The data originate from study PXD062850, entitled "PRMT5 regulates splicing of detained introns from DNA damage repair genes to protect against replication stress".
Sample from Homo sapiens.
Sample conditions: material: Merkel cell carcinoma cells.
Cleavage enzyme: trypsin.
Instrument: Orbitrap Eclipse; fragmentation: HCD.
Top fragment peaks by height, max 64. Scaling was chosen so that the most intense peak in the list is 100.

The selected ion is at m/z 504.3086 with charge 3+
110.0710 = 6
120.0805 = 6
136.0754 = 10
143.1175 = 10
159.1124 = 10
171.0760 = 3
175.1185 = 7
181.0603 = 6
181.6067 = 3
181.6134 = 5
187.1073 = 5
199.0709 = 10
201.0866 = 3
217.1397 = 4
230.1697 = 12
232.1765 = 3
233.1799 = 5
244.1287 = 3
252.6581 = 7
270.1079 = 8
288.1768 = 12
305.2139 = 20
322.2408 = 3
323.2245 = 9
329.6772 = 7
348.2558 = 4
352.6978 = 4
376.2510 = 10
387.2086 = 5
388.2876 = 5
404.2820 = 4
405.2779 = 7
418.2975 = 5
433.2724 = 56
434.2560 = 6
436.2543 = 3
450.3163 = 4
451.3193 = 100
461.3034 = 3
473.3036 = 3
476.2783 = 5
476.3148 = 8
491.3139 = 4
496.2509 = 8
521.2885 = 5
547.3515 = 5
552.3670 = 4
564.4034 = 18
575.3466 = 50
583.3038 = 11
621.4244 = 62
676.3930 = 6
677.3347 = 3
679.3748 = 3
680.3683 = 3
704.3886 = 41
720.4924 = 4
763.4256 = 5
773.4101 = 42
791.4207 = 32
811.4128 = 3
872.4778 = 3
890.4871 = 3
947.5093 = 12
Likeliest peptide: (tmtpro)-VNGESVIGK(tmtpro)
Confidence: possible, 60%
Also possible: (tmtpro)-VNGESVGIK(tmtpro), unlikely, 35%
Two adjacent residues could be the other way round.
Neutral mass: 1509.904 Da
Labelled peaks under the best match: int. SV-28 (159.1124), int. SV (187.1073), cleaved tag (305.2139), b(1) (404.2820), y(1) (451.3193), y(2)-17 (491.3139), a(3) (547.3515), b(3) (575.3466), y(3) (621.4244), a(4) (676.3930), b(4) (704.3886), y(4) (720.4924), a(5) (763.4256), b(5)-18 (773.4101), b(5) (791.4207), b(6)-18 (872.4778), b(6) (890.4871)